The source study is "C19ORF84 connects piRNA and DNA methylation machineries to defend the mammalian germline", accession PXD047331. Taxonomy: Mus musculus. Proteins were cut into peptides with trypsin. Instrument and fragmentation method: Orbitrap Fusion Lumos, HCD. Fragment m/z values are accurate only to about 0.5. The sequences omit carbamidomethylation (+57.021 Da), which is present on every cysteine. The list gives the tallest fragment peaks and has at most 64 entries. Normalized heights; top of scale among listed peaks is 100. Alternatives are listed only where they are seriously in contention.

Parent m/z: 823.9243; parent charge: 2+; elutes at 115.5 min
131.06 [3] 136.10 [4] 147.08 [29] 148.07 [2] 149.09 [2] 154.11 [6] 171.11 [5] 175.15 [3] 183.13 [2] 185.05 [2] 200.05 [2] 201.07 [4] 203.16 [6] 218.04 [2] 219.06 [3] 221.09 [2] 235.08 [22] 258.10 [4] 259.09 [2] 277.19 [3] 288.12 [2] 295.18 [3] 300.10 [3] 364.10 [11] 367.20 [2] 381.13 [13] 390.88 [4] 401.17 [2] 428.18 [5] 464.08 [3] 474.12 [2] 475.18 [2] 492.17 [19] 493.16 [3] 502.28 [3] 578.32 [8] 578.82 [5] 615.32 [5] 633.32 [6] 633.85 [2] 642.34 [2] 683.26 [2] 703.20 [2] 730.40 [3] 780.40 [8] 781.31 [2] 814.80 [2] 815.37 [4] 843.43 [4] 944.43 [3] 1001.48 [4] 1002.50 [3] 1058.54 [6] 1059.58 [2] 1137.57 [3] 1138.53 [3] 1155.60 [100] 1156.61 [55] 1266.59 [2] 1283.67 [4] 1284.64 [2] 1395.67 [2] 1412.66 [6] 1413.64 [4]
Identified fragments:
* 175.15 = y1 +R
* 288.12 = y2 +I
* 401.17 = y3 +L
* 502.28 = y4 +T
* 615.32 = y5 +L
* 730.40 = y6 +D
* 843.43 = y7 +L
* 944.43 = y8 +T
* 1001.48 = y9 +G
* 1058.54 = y10 +G
* 1155.60 = y11 +P
* 578.32 = y11^2+
* 1283.67 = y12 +Q
* 642.34 = y12^2+
* 1412.66 = y13 +E
* 780.40 = y14^2+ +M(+15.99)
* 235.08 = b2 +SM(+15.99)
* 364.10 = b3 +E
* 492.17 = b4 +Q
* 703.20 = b7 +PGG
* 1137.57 = y11-H2O
* 1266.59 = y12-NH3
* 1395.67 = y13-NH3
* 474.12 = b4-H2O
* 464.08 = a4
* 493.16 = b4 13C
* 1002.50 = y9 13C
* 1059.58 = y10 13C
* 1156.61 = y11 13C
* 1284.64 = y12 13C
* 1413.64 = y13 13C
Best match: SM(+15.99)EQPGGTLDLTLIR
Confidence: very strong, 99%
Competing matches: none
Elemental formula: C69H119N19O25S | Theoretical neutral mass: 1645.8345 Da | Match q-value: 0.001 | Organism: Mus musculus | Neutral mass: 1645.834 Da | Peptide ends: one end was not made by the enzyme | Residues the ladder does not order: none